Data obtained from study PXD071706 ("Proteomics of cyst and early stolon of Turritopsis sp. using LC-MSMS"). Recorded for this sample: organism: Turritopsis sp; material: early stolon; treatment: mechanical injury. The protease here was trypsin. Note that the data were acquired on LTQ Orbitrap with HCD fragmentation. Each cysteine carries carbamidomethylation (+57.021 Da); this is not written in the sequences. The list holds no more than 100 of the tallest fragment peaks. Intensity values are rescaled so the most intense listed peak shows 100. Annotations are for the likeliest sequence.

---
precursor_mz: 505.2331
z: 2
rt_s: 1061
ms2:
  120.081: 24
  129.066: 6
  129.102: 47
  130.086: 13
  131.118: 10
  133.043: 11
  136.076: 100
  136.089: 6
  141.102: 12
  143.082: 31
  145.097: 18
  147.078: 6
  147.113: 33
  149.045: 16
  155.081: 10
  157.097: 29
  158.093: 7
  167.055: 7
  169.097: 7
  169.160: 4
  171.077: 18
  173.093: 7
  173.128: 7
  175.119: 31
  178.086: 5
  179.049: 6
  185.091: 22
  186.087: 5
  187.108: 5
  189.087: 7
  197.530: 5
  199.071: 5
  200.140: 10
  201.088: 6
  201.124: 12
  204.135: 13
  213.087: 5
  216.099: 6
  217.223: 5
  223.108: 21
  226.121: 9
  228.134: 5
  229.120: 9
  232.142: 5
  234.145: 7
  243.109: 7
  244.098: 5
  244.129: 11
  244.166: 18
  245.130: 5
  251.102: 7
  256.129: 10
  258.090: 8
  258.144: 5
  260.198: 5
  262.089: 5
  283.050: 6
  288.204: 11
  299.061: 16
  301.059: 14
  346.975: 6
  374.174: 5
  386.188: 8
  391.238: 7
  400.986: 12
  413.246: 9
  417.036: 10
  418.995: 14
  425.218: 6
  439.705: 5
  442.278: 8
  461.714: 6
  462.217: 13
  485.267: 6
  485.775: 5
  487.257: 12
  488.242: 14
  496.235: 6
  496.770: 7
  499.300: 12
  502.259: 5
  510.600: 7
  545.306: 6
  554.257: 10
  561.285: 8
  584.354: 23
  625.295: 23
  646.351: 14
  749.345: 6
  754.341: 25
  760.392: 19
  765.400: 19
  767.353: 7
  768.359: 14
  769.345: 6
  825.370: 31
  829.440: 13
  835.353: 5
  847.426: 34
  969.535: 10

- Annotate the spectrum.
  136.076 [immonium Y]; 175.119 [y1]; 825.370 [y7]; 157.097 [a2]; 754.341 [y6]; 625.295 [y5]; 185.091 [b2]; 256.129 [b3]; 554.257 [y4]; 158.093 [y1-NH3]; 461.714 [y8++]; 496.235 [p-H2O++]; 425.218 [y3]; 835.353 [b8]; 228.134 [a3]

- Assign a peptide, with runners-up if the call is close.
  SPAEAESYR - 0.99

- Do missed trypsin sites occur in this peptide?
  Zero missed sites.

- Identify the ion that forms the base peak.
  Ion: immonium Y. m/z: 136.076. Corresponds to the immonium ion of tyrosine.

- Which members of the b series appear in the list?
  b2, b3 and b8.